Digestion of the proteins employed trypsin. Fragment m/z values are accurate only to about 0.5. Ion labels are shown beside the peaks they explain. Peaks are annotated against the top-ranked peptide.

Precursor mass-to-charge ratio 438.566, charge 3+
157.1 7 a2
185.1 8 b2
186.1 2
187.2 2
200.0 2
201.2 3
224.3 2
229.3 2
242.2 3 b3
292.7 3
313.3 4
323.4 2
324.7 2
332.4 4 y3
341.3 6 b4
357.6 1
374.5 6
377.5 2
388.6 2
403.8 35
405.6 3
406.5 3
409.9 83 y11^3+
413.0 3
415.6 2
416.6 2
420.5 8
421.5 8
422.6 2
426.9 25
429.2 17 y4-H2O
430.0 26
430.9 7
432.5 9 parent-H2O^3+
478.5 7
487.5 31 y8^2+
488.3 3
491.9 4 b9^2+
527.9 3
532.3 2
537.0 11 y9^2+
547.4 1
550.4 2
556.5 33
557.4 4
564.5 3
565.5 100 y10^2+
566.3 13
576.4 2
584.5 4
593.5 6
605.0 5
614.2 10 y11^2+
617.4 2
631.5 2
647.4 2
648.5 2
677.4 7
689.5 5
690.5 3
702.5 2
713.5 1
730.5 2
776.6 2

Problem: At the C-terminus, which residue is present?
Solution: Lysine (K).

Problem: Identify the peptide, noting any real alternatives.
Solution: SPGVIFEHDKGK [confident]

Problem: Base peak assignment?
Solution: m/z: 565.5 | Ion: y10^2+ | Description: the last 10 residues (GVIFEHDKGK), charge 2+